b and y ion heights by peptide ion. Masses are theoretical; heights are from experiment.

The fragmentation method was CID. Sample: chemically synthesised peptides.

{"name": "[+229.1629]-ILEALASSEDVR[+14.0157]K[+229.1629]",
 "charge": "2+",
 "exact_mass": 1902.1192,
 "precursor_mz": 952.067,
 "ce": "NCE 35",
 "mzs": [1560.879, 1527.858, 1447.795, 1357.741, 1318.753, 1258.673, 1247.716, 1143.646, 1134.632, 1063.594, 1014.603, 976.562, 927.571, 889.530, 840.539, 780.943, 769.502, 764.433, 760.488, 724.401, 659.880, 656.418, 645.461, 624.361, 585.381, 546.393, 456.338, 376.276, 343.254],
 "intensities": [130, 30, 80, 30, 180, 769, 140, 50, 250, 190, 10, 70, 210, 70, 230, 40, 280, 40, 90, 20, 70, 250, 999, 10, 200, 40, 100, 120, 110],
 "annotation": ["y12", "b12", "y11", "b11", "y10", "b10", "y9", "b9", "y8", "y7", "b8", "y6", "b7", "y5", "b6", "y12 2+", "b5", "b12 2+", "y4", "y11 2+", "y10 2+", "b4", "y3", "y9 2+", "b3", "y2", "b2", "y1", "b1"]}

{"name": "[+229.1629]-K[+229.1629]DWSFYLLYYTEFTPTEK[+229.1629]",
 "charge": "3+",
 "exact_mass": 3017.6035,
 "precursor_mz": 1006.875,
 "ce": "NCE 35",
 "mzs": [1837.993, 1674.930, 1620.836, 1511.866, 1507.752, 1398.782, 1344.688, 1322.175, 1285.698, 1257.653, 1216.599, 1181.625, 1158.603, 1122.635, 1108.079, 1080.578, 1066.046, 1034.545, 1022.529, 975.566, 970.024, 951.535, 948.995, 919.500, 888.534, 867.464, 837.968, 804.466, 756.437, 754.380, 703.419, 702.455, 699.895, 672.848, 643.353, 606.366, 587.428, 561.821, 505.318, 376.276, 351.731],
 "intensities": [10, 30, 10, 50, 40, 30, 120, 90, 30, 30, 20, 180, 999, 20, 589, 120, 20, 519, 10, 200, 240, 350, 50, 370, 40, 20, 350, 310, 569, 20, 719, 80, 310, 10, 100, 30, 10, 20, 30, 110, 10],
 "annotation": ["b10", "b9", "y11", "b8", "y10", "b7", "y9", "b17 2+", "b6", "b16 2+", "y17 2+", "y8", "b14 2+", "b5", "b13 2+", "y7", "y15 2+", "b12 2+", "y14 2+", "b4", "b11 2+", "y6", "y13 2+", "b10 2+", "b3", "y12 2+", "b9 2+", "y5", "b8 2+", "y10 2+", "y4", "b2", "b7 2+", "y9 2+", "b6 2+", "y3", "b1", "b5 2+", "y2", "y1", "b2 2+"]}

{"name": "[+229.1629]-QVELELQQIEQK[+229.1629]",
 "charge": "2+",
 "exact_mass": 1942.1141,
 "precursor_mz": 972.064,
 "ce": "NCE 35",
 "mzs": [1585.900, 1567.853, 1486.831, 1439.794, 1357.789, 1310.752, 1244.705, 1197.668, 1115.662, 1069.609, 1002.578, 941.551, 874.520, 828.466, 746.461, 699.424, 633.377, 586.340, 558.335, 504.334, 457.297, 376.276, 358.229],
 "intensities": [490, 240, 460, 450, 569, 440, 500, 490, 719, 529, 470, 609, 420, 999, 450, 470, 569, 739, 80, 420, 300, 260, 400],
 "annotation": ["y11", "b11", "y10", "b10", "y9", "b9", "y8", "b8", "y7", "b7", "y6", "b6", "y5", "b5", "y4", "b4", "y3", "b3", "y7 2+", "y2", "b2", "y1", "b1"]}

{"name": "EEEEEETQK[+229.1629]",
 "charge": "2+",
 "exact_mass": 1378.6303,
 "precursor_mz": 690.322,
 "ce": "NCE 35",
 "mzs": [1121.552, 1004.369, 992.510, 876.310, 863.467, 775.263, 734.425, 646.220, 605.382, 561.280, 517.178, 504.334, 496.759, 432.237, 388.135, 376.276, 259.092],
 "intensities": [55, 263, 88, 230, 274, 241, 439, 143, 834, 121, 121, 659, 110, 11, 198, 999, 132],
 "annotation": ["y7", "b8", "y6", "b7", "y5", "b6", "y4", "b5", "y3", "y7 2+", "b4", "y2", "y6 2+", "y5 2+", "b3", "y1", "b2"]}

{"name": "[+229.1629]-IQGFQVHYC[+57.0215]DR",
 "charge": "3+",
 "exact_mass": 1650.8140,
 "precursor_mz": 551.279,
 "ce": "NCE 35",
 "mzs": [1039.589, 977.426, 902.530, 849.367, 803.461, 750.299, 739.358, 681.845, 675.403, 655.291, 613.240, 601.830, 591.261, 528.334, 520.298, 489.217, 471.313, 450.177, 425.187, 375.653, 343.254, 290.146, 175.119],
 "intensities": [20, 30, 569, 250, 599, 929, 799, 60, 360, 10, 999, 160, 30, 470, 539, 50, 130, 250, 110, 619, 50, 20, 110],
 "annotation": ["b7", "y7", "b6", "y6", "b5", "y5", "b10 2+", "b9 2+", "b4", "y10 2+", "y4", "b8 2+", "y9 2+", "b3", "b7 2+", "y7 2+", "b2", "y3", "y6 2+", "y5 2+", "b1", "y2", "y1"]}

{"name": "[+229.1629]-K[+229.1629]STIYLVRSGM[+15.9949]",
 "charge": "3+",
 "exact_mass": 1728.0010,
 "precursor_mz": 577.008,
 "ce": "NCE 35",
 "mzs": [841.424, 753.974, 632.407, 582.873, 565.276, 528.281, 526.331, 444.800, 388.258],
 "intensities": [67, 133, 200, 133, 67, 999, 200, 133, 266],
 "annotation": ["y7", "b9 2+", "b7 2+", "b6 2+", "y5", "y9 2+", "b5 2+", "b4 2+", "b3 2+"]}

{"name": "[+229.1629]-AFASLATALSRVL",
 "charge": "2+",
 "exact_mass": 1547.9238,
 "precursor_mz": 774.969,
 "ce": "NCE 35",
 "mzs": [1248.731, 1162.667, 1101.663, 1075.635, 1030.625, 962.551, 943.594, 891.514, 830.509, 790.466, 759.472, 719.429, 709.422, 659.888, 658.425, 606.345, 587.388, 519.313, 474.303, 448.276, 387.271, 301.207],
 "intensities": [300, 50, 270, 130, 310, 180, 180, 130, 300, 170, 160, 300, 250, 999, 100, 300, 60, 200, 50, 230, 20, 190],
 "annotation": ["y12", "b10", "y11", "b9", "y10", "b8", "y9", "b7", "y8", "b6", "y7", "b5", "b12 2+", "b11 2+", "y6", "b4", "y5", "b3", "y4", "b2", "y3", "b1"]}

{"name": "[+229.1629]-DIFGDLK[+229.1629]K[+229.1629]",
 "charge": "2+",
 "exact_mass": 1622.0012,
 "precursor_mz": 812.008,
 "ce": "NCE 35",
 "mzs": [1278.819, 1247.740, 1165.734, 1018.666, 961.645, 890.482, 846.618, 777.398, 733.534, 662.371, 639.913, 624.374, 605.350, 583.371, 509.837, 481.326, 458.281, 376.276, 345.197],
 "intensities": [150, 140, 290, 230, 60, 70, 949, 999, 609, 70, 799, 170, 140, 140, 60, 40, 170, 260, 270],
 "annotation": ["y7", "b7", "y6", "y5", "y4", "b6", "y3", "b5", "y2", "b4", "y7 2+", "b7 2+", "b3", "y6 2+", "y5 2+", "y4 2+", "b2", "y1", "b1"]}

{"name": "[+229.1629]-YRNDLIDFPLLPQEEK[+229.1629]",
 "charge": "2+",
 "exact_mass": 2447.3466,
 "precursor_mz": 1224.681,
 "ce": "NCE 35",
 "mzs": [1944.043, 1815.000, 1785.984, 1670.957, 1589.889, 1557.873, 1476.805, 1444.788, 1329.762, 1266.668, 1182.693, 1119.600, 1085.640, 1037.046, 1004.573, 972.556, 908.004, 891.489, 859.472, 779.440, 778.405, 762.419, 663.378, 634.361, 505.318, 376.276],
 "intensities": [30, 10, 10, 110, 320, 20, 50, 70, 859, 100, 200, 999, 40, 20, 50, 70, 10, 20, 430, 30, 160, 20, 10, 30, 40, 40],
 "annotation": ["b14", "b13", "y13", "y12", "b11", "y11", "b10", "y10", "y9", "b8", "y8", "b7", "y7", "b15 2+", "b6", "y6", "b13 2+", "b5", "y5", "y11 2+", "b4", "y4", "b3", "y3", "y2", "y1"]}

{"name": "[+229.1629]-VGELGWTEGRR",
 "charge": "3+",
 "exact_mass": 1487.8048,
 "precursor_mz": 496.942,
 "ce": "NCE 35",
 "mzs": [1158.599, 1103.559, 1101.578, 972.535, 871.488, 861.433, 685.408, 657.854, 628.387, 618.332, 580.794, 552.283, 517.284, 515.303, 431.220, 402.709, 388.242, 386.260, 331.220, 329.239, 309.670, 259.146, 194.624, 175.119],
 "intensities": [11, 11, 90, 34, 123, 11, 819, 550, 258, 180, 146, 11, 135, 999, 112, 135, 123, 123, 22, 101, 157, 34, 225, 191],
 "annotation": ["b9", "y9", "b8", "b7", "b6", "y7", "b5", "b10 2+", "b4", "y5", "y10 2+", "y9 2+", "y4", "b3", "y7 2+", "y6 2+", "y3", "b2", "y2", "b1", "y5 2+", "y4 2+", "y3 2+", "y1"]}

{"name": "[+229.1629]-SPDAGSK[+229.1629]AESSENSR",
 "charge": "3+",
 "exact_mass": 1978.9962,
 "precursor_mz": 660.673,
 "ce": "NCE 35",
 "mzs": [903.450, 879.380, 859.934, 832.408, 808.343, 802.912, 783.881, 744.373, 738.391, 726.368, 694.875, 690.849, 679.301, 618.823, 600.319, 592.269, 586.837, 551.319, 529.282, 505.237, 376.194, 317.202],
 "intensities": [120, 40, 90, 410, 30, 190, 30, 10, 40, 999, 30, 40, 110, 30, 30, 20, 70, 80, 400, 20, 60, 100],
 "annotation": ["b14 2+", "y8", "b13 2+", "y14 2+", "y7", "b12 2+", "y13 2+", "b6", "b11 2+", "y12 2+", "b10 2+", "y11 2+", "y6", "y9 2+", "b4", "y5", "b8 2+", "b7 2+", "b3", "y4", "y3", "b1"]}